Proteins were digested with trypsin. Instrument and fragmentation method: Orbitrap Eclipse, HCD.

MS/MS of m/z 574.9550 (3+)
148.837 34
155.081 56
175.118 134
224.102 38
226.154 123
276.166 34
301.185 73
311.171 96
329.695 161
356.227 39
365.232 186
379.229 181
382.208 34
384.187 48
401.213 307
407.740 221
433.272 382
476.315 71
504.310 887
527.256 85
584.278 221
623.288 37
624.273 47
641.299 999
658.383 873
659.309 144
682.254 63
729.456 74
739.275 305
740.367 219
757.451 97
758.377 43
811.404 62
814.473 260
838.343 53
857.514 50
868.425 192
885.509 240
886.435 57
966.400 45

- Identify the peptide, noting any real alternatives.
  (+304.21)-QAPGVGAVGGGS(+79.97)PER (confidence 0.99)

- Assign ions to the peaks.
  155.08 is int(PG); 175.12 is y1; 311.17 is int(PGVG); 382.21 is int(PGVGA); 384.19 is y3-NH3; 401.21 is y3; 433.27 is b1; 476.32 is a2; 504.31 is b2; 527.26 is y5-H3PO4; 584.28 is y6-H3PO4; 641.30 is y7-H3PO4; 658.38 is b4; 682.25 is y6; 729.46 is a5; 739.28 is y7; 740.37 is y8-H3PO4; 757.45 is b5; 811.40 is y9-H3PO4; 814.47 is b6; 838.34 is y8; 857.51 is a7; 868.43 is y10-H3PO4; 885.51 is b7; 966.40 is y10

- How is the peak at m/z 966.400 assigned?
  The annotation at m/z 966.400 is y10, which stands for the last 10 residues (GAVGGGSPER), charge 1+.

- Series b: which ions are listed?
  b1, b2, b4, b5, b6 and b7.

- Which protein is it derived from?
  OTU domain-containing protein 5 (OTUD5, Q96G74), residues 154 to 168.

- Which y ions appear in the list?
  y1, y3, y6, y7, y8 and y10.